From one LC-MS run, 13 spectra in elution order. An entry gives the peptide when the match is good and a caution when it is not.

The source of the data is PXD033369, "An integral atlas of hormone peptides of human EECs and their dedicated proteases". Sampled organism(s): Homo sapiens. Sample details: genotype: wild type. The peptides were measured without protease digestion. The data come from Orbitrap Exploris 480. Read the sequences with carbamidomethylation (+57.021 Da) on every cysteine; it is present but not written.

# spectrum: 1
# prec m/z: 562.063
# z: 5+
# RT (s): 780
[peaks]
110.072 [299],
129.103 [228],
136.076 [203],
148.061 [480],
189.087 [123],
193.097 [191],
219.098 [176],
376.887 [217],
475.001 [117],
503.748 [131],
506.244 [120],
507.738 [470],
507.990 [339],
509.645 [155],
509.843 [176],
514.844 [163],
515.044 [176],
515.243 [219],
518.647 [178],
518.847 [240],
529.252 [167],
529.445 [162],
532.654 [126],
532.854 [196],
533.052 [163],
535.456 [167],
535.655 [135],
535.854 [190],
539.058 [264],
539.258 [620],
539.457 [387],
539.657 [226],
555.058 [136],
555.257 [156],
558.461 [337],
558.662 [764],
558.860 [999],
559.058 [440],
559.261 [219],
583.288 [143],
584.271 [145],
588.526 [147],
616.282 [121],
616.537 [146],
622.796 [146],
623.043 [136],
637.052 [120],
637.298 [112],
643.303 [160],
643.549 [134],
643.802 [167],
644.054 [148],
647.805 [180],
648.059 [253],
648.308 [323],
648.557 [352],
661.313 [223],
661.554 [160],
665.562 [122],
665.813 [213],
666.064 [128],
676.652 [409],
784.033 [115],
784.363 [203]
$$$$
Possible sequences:
- DTKENREEARFQDKQYSSHHTAE	about even, 60%
Peaks accounted for:
Imm-H	110.072
Imm-Y	136.076
y1	148.061
a2	189.087
y2	219.098
y21⁵⁺	518.847
y22⁵⁺	539.058
y22⁵⁺+i	539.258
y22⁵⁺+2i	539.457
y22⁵⁺+3i	539.657
precursor-H2O⁵⁺	558.461
precursor-NH3⁵⁺	558.662
precursor-NH3⁵⁺+i	558.860
precursor-NH3⁵⁺+2i	559.058
precursor-NH3⁵⁺+3i	559.261
b14³⁺	583.288
b19³⁺	784.033
b19³⁺+i	784.363

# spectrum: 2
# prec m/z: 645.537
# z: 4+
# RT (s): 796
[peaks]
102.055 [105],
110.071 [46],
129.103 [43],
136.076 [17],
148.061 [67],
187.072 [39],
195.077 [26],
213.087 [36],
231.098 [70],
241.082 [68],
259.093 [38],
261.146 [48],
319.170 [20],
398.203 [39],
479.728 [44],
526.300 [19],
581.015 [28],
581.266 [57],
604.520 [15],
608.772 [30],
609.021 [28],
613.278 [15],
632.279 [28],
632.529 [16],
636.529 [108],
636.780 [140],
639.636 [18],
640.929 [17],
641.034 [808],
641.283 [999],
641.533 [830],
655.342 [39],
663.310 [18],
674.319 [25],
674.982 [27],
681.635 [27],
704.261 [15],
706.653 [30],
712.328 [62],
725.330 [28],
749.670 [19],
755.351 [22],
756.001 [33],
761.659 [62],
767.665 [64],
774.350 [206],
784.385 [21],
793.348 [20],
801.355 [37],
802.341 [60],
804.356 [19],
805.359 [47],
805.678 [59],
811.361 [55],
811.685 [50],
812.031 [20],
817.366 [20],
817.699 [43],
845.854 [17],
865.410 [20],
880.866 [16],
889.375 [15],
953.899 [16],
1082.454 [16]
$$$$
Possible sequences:
- EEGENYQKGERGEDSSEEKHLE	almost certain, 99%
Peaks accounted for:
a1	102.055
Imm-H	110.071
Imm-Y	136.076
y1	148.061
int. EG	187.072
a2	231.098
b2-H2O	241.082
b2	259.093
y2	261.146
y5-H2O²⁺	319.170
y3	398.203
y8²⁺	479.728
y4	526.300
y20⁴⁺	581.015
y20⁴⁺+i	581.266
y21⁴⁺	613.278
precursor-H2O⁴⁺	641.034
precursor-NH3⁴⁺	641.283
precursor-NH3⁴⁺+i	641.533
y5	655.342
y17³⁺	674.319
b6-H2O	704.261
y18³⁺	712.328
y19³⁺	755.351
y20³⁺	774.350
y6	784.385
y14²⁺	801.355
b14-H2O²⁺	802.341
b21³⁺	811.361
y21³⁺	817.366
y21³⁺+i	817.699
b15-H2O²⁺	845.854
y15²⁺	865.410
b16-H2O²⁺	889.375
b17-H2O²⁺	953.899
b19-H2O²⁺	1082.454

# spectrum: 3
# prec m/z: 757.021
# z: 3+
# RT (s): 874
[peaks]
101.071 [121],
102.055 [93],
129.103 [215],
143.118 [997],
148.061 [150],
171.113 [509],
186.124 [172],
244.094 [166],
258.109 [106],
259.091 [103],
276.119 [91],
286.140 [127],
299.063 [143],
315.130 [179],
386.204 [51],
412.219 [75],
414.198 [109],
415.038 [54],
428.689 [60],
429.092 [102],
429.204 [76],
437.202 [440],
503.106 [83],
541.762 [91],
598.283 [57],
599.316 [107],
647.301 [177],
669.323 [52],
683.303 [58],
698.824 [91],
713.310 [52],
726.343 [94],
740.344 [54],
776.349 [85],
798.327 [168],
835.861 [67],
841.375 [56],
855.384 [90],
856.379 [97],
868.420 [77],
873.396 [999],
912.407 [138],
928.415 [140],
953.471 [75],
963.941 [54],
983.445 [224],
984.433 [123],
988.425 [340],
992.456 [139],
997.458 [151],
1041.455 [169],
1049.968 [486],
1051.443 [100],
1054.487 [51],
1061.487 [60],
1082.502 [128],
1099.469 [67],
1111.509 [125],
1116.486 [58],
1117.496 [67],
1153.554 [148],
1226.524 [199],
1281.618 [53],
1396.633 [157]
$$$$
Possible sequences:
- AVDGAGKPGAEEAQDPEGKGEQE	almost certain, 99%
Peaks accounted for:
Imm-Q	101.071
Imm-E	102.055
a2	143.118
y1	148.061
b2	171.113
int. GK	186.124
int. QD	244.094
y2-H2O	258.109
y2-NH3	259.091
y2	276.119
b3	286.140
int. AQD	315.130
a5	386.204
int. PEGK	412.219
b5	414.198
y8-NH3²⁺	428.689
y8²⁺	437.202
b12²⁺	541.762
int. PEGKGE	598.283
b7	599.316
y6	647.301
b15²⁺	698.824
y7	776.349
y16²⁺	835.861
y8-H2O	855.384
y8-NH3	856.379
y8	873.396
y18²⁺	928.415
b11	953.471
y19²⁺	963.941
y20-H2O²⁺	983.445
y9	988.425
y20²⁺	992.456
b21²⁺	997.458
y21-NH3²⁺	1041.455
y21²⁺	1049.968
b22²⁺	1061.487
b12	1082.502
y10-NH3	1099.469
y10	1116.486
y10+i	1117.496
b13	1153.554
b14	1281.618
b15	1396.633

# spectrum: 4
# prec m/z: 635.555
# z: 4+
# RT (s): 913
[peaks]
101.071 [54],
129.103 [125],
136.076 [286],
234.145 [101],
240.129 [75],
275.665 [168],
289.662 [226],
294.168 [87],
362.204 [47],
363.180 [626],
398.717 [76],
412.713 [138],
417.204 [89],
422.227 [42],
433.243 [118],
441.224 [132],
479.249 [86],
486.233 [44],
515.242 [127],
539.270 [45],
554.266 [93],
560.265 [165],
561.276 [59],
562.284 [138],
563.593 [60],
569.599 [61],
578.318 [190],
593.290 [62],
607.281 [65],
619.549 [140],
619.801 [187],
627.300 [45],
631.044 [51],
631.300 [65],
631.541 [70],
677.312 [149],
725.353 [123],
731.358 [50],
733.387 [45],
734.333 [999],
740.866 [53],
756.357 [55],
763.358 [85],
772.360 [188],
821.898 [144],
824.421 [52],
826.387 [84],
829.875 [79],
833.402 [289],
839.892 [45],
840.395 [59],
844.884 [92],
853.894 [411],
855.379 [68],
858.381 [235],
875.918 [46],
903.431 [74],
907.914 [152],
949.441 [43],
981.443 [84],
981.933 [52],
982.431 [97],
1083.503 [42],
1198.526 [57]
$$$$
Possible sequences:
- KAWLMNSIQSHCSDRFTPVDF	highly likely, 90%
Peaks accounted for:
Imm-Q	101.071
y7²⁺	441.224
b12³⁺	486.233
b13³⁺	515.242
y5-H2O	560.265
precursor-H2O⁴⁺	631.044
precursor-NH3⁴⁺	631.300
y6	725.353
y12²⁺	734.333
b13-H2O²⁺	763.358
b13²⁺	772.360
b14²⁺	829.875
b15²⁺	907.914
b16²⁺	981.443
y9	1083.503

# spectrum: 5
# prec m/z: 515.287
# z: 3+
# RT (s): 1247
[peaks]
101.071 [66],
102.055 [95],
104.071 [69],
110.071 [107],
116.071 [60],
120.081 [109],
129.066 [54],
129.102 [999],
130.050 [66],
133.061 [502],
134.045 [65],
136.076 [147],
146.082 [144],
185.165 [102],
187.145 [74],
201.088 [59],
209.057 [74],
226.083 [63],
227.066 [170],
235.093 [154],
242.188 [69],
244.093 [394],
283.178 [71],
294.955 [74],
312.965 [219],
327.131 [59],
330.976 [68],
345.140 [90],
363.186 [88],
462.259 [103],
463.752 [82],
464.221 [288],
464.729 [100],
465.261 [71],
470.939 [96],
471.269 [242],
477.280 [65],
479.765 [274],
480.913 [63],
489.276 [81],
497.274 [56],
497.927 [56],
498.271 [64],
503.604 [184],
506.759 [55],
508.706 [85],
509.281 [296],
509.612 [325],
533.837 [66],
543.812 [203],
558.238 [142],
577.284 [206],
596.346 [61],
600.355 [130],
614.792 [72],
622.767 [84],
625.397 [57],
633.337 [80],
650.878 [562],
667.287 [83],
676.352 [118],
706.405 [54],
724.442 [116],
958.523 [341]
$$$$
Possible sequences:
- DQTLKPGKVDVKTD	almost certain, 99%
Peaks accounted for:
Imm-Q	101.071
y1	134.045
b2-H2O	226.083
b2-NH3	227.066
y2	235.093
b2	244.093
int. KPG	283.178
b3-H2O	327.131
b3	345.140
y3	363.186
y4	462.259
y9²⁺	479.765
int. PGKVD	497.274
precursor-H2O³⁺	509.281
precursor-NH3³⁺	509.612
y10²⁺	543.812
y5	577.284
y11²⁺	600.355
y12²⁺	650.878
y6	676.352
y9	958.523

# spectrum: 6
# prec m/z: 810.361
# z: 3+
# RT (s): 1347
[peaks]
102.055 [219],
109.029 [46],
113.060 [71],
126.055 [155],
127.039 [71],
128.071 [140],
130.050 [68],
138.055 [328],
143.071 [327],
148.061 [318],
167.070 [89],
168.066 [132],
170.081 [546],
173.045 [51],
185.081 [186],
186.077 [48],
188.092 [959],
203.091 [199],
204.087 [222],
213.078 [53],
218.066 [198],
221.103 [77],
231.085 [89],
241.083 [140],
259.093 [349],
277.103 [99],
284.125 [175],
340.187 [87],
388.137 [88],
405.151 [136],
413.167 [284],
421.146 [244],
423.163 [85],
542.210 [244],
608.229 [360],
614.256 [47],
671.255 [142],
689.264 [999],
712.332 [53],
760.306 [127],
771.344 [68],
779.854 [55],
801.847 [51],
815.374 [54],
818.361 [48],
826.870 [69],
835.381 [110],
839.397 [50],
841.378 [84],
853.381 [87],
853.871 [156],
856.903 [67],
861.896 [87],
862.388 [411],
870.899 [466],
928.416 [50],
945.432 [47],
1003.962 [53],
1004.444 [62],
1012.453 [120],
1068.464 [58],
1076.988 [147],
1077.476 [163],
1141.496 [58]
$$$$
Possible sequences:
- LPEPM[Oxidation]QESKAEGNNQAPGEEEE	highly likely, 90%
Peaks accounted for:
Imm-E	102.055
y1-H2O	130.050
y1	148.061
y2-H2O	259.093
y2	277.103
int. PGE	284.125
b3	340.187
y3-H2O	388.137
int. PGEE	413.167
int. PGEEE	542.210
y6-H2O	671.255
y6	689.264
b6	712.332
y7	760.306
b14²⁺	771.344
b15-NH3²⁺	826.870
b15²⁺	835.381
b7	841.378
b16-H2O²⁺	861.896
b16-NH3²⁺	862.388
b16²⁺	870.899
b8	928.416
b19-NH3²⁺	1003.962
b19²⁺	1012.453
b20-NH3²⁺	1068.464
b20²⁺	1076.988
b21²⁺	1141.496

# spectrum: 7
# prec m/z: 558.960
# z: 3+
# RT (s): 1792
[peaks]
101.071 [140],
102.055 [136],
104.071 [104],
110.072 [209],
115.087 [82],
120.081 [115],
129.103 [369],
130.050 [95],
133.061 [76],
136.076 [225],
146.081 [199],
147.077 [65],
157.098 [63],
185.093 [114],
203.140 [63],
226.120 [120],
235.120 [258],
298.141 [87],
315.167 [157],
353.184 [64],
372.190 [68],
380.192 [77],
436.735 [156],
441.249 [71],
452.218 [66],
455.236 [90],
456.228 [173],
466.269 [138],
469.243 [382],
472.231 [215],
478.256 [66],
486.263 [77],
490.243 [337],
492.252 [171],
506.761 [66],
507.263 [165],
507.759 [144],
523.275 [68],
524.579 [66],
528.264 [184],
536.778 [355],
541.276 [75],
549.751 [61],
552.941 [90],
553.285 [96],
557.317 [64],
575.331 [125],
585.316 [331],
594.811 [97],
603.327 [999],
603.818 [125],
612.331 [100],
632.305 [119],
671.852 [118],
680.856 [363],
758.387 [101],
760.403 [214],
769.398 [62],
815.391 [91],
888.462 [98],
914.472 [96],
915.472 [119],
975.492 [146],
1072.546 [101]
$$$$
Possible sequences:
- HPPASLPSQKYPGPQA	almost certain, 99%
Peaks accounted for:
Imm-Q	101.071
Imm-H	110.072
Imm-Y	136.076
int. PS-CO	157.098
int. PS	185.093
int. PQ	226.120
b2	235.120
y3-NH3	298.141
y3	315.167
int. PPAS	353.184
y4	372.190
int. PGPQ	380.192
int. PSQK	441.249
y5-NH3	452.218
int. PPASL	466.269
y5	469.243
b5-H2O	472.231
b5	490.243
y10-NH3²⁺	528.264
y10²⁺	536.778
precursor-NH3³⁺	553.285
a6	575.331
b6-H2O	585.316
b11-H2O²⁺	594.811
b6	603.327
b11²⁺	603.818
y6	632.305
b13-H2O²⁺	671.852
b13²⁺	680.856
y7	760.403
y8	888.462
b9	915.472
y9	975.492
y10	1072.546

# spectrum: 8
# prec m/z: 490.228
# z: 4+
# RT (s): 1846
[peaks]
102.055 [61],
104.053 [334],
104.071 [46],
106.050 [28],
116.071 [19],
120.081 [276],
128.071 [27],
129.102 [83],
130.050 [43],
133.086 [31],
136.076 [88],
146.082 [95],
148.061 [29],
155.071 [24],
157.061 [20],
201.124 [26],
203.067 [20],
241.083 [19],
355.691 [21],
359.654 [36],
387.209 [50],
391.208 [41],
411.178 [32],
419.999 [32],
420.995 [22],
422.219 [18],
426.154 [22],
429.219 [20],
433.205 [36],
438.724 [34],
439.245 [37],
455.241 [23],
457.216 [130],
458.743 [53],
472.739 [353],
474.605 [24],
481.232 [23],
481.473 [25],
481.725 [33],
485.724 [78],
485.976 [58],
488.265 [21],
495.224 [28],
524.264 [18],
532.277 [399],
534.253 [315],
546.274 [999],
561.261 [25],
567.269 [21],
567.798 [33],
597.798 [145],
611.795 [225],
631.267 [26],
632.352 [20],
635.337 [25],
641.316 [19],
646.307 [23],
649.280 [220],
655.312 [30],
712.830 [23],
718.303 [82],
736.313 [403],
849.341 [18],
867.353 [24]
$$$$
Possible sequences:
- GRGGEPRAYFMSDTREE	almost certain, 99%
Peaks accounted for:
Imm-E	102.055
Imm-M	104.053
Imm-F	120.081
y1-H2O	130.050
Imm-Y	136.076
y1	148.061
int. SD	203.067
b7²⁺	355.691
y6-H2O²⁺	359.654
b8²⁺	391.208
a5	429.219
y3	433.205
b5	457.216
b9²⁺	472.739
precursor-H2O⁴⁺	485.724
precursor-NH3⁴⁺	485.976
int. PRAY	488.265
y4	534.253
b10²⁺	546.274
b11²⁺	611.795
y5-H2O	631.267
b12-H2O²⁺	646.307
y5	649.280
b12²⁺	655.312
b13²⁺	712.830
y6-H2O	718.303
y6	736.313
y7-H2O	849.341
y7	867.353

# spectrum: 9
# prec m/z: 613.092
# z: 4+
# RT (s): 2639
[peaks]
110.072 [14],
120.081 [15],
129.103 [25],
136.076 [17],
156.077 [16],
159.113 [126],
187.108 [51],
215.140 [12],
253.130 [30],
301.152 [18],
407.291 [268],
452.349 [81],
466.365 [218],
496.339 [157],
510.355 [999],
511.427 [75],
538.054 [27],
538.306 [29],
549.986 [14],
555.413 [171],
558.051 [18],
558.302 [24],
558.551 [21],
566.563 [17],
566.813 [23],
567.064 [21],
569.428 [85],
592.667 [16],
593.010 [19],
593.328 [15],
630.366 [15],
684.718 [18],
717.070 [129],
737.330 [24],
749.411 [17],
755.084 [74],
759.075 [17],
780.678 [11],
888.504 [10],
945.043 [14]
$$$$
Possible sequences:
- SVNPYLQGQRLDNVVAKKSVPH	highly likely, 90%
Peaks accounted for:
Imm-H	110.072
Imm-Y	136.076
y1	156.077
a2	159.113
b2	187.108
y2	253.130
b3	301.152
y19⁴⁺	538.054
y19⁴⁺+i	538.306
y15³⁺	549.986
y20⁴⁺	566.563
y20⁴⁺+i	566.813
y20⁴⁺+2i	567.064
y16³⁺	592.667
y17³⁺	630.366
y18³⁺	684.718
y19³⁺	717.070
y20³⁺	755.084
y16²⁺	888.504
y17²⁺	945.043

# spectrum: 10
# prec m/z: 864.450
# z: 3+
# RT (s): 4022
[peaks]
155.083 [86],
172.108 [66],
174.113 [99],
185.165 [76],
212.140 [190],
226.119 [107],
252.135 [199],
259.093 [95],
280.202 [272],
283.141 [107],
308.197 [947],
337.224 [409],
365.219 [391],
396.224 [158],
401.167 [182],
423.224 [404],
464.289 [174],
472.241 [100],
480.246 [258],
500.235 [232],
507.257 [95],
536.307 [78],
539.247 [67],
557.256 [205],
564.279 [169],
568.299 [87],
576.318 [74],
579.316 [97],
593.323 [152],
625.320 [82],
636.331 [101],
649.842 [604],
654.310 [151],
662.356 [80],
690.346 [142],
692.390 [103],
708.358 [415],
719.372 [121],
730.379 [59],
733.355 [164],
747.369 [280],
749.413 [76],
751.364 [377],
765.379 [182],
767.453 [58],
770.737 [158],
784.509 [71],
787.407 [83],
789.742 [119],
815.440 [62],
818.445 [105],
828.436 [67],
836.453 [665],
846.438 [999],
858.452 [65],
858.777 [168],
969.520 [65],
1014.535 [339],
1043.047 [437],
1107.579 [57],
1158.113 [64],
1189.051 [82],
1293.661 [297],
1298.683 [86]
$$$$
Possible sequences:
- [Gln->pyro-Glu]-QLGPQGPPHLVADPSKKQGPWLEE	about even, 60%
Peaks accounted for:
int. GPP	252.135
y2-H2O	259.093
int. GPQ	283.141
int. LGPQ	396.224
b5	507.257
b6	564.279
y11²⁺	649.842
b15-H2O²⁺	730.379
y21³⁺	770.737
y22³⁺	789.742
precursor-H2O³⁺	858.452
precursor-NH3³⁺	858.777
y18²⁺	1014.535
y19²⁺	1043.047
b22²⁺	1158.113
b13	1293.661
y11	1298.683

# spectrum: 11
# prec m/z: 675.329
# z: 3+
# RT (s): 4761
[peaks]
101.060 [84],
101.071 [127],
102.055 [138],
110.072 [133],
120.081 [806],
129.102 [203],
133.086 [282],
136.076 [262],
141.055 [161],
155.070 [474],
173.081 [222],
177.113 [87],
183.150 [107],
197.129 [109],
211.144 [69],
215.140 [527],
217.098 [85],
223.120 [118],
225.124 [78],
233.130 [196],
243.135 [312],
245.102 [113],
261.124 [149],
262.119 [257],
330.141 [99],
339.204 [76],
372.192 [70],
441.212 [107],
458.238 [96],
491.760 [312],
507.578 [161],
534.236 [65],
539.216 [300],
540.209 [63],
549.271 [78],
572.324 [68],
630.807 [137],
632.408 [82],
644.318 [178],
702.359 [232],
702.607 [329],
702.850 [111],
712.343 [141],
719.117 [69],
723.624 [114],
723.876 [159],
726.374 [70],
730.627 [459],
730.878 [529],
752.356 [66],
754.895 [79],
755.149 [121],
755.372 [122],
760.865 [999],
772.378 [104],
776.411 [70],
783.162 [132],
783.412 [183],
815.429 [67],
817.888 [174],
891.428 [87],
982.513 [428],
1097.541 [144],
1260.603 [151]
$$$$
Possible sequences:
- ELFNPYYDPLQWKSSH	almost certain, 99%
Peaks accounted for:
Imm-Q	101.071
a1	102.055
Imm-H	110.072
Imm-F	120.081
Imm-Y	136.076
int. PL-CO	183.150
int. PL	211.144
a2	215.140
b2-H2O	225.124
int. PY-CO	233.130
b2	243.135
int. PY	261.124
int. FN	262.119
y3	330.141
int. PLQ	339.204
b3-H2O	372.192
y4-NH3	441.212
y4	458.238
y8²⁺	491.760
int. PYYD	539.216
y9²⁺	549.271
y10²⁺	630.807
y5	644.318
y11²⁺	712.343
y12-NH3²⁺	752.356
y12²⁺	760.865
y6	772.378
y13²⁺	817.888
b14²⁺	891.428
y8	982.513
y9	1097.541
y10	1260.603

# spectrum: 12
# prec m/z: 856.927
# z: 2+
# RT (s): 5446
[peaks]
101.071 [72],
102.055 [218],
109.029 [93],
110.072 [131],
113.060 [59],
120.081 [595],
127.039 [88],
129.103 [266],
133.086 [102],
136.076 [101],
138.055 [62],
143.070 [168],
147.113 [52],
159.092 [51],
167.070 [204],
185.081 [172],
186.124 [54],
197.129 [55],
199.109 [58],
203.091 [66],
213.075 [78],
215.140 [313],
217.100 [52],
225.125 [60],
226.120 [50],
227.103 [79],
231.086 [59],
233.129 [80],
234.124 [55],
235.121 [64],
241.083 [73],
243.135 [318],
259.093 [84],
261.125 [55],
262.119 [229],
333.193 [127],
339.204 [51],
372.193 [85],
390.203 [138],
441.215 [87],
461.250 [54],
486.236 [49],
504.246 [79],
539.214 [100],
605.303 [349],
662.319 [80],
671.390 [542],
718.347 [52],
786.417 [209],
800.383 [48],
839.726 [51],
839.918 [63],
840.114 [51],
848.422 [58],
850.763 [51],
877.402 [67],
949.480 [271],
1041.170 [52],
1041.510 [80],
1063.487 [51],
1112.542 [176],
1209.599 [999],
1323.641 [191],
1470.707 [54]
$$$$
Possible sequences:
- ELFNPYYDPLQWK	almost certain, 99%
Peaks accounted for:
Imm-Q	101.071
a1	102.055
Imm-F	120.081
y1-H2O	129.103
Imm-Y	136.076
y1	147.113
Imm-W	159.092
a2	215.140
b2-H2O	225.125
int. PY-CO	233.129
int. FN-CO	234.124
b2	243.135
int. PY	261.125
int. FN	262.119
y2	333.193
int. PLQ	339.204
b3-H2O	372.193
b3	390.203
y3	461.250
b4-H2O	486.236
b4	504.246
int. PYYD	539.214
y9²⁺	605.303
y10²⁺	662.319
y5	671.390
y6	786.417
y7	949.480
y8	1112.542
y9	1209.599
y10	1323.641
y11	1470.707

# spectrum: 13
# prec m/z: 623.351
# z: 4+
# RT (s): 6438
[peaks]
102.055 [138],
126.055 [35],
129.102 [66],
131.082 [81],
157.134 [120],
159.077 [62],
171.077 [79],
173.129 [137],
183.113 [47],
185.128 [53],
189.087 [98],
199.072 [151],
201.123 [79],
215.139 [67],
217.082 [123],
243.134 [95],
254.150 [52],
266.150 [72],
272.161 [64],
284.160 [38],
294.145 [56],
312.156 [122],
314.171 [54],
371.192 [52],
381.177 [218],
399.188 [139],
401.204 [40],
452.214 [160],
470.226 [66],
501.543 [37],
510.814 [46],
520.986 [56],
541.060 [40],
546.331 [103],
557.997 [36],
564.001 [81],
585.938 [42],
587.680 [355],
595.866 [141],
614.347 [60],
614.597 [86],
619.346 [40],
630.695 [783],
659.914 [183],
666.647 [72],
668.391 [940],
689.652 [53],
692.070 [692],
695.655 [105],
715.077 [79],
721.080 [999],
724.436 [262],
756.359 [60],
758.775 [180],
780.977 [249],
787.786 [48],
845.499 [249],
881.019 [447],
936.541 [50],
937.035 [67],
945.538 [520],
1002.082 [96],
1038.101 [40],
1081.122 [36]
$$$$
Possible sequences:
- ESLSAIEAELEKVAHQLQALRR-[Amidated]	almost certain, 99%
Peaks accounted for:
a1	102.055
int. SA-CO	131.082
int. AI-CO	157.134
int. SA	159.077
int. SL-CO	173.129
int. SL-H2O	183.113
int. AI	185.128
a2	189.087
b2-H2O	199.072
int. SL	201.123
int. IE-CO	215.139
b2	217.082
int. IE	243.134
int. LSA-H2O	254.150
int. LSA	272.161
b3-H2O	312.156
int. AIE	314.171
b4-H2O	399.188
int. SAIE	401.204
b5-H2O	470.226
y8²⁺	510.814
y13³⁺	520.986
y19⁴⁺	541.060
y9²⁺	546.331
y14³⁺	564.001
y15³⁺	587.680
y10²⁺	595.866
y16³⁺	630.695
y11²⁺	659.914
y17³⁺	668.391
y18³⁺	692.070
y19³⁺	721.080
y12²⁺	724.436
y20³⁺	758.775
y13²⁺	780.977
y21³⁺	787.786
y14²⁺	845.499
y15²⁺	881.019
y16-H2O²⁺	936.541
y16-NH3²⁺	937.035
y16²⁺	945.538
y17²⁺	1002.082
y19²⁺	1081.122